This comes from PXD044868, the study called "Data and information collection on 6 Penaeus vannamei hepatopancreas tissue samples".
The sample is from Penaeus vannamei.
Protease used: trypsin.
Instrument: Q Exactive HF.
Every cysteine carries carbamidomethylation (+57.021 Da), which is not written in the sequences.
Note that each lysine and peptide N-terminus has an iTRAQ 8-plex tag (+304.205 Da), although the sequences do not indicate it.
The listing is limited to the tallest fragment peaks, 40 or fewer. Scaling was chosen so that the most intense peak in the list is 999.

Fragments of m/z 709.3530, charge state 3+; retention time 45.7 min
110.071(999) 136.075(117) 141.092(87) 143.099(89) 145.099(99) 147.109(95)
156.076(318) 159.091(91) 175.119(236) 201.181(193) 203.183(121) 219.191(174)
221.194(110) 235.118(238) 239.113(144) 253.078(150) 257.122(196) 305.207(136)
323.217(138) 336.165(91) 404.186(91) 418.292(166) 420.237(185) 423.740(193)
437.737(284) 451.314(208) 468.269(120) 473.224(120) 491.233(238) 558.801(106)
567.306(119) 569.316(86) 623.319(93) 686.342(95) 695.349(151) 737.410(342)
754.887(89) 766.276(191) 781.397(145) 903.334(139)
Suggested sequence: DFIGHLEESGFVPHTH
Reliability: 99%
Calculated monoisotopic mass: 2125.0536 Da | Mass error: -7.7 ppm | Intensity explained: 53% | Backbone bonds with an ion: 10 of 15 | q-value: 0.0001 | Measured neutral mass: 2125.037 Da | Order not shown by the fragments: I3-G4, L6-E7, S9-G10, F11-V12, P13-H14
Ion assignments:
imm H: 110.071
y1+: 156.076
internal PH: 235.118
y2-H2O+: 239.113
y2+: 257.122
internal PHT: 336.165
b1+: 420.237
b5++: 437.737
y4-H2O+: 473.224
y4+: 491.233
b7++: 558.801
b2+: 567.306
b8++: 623.319
b10-H2O++: 686.342
b10++: 695.349
b4+: 737.410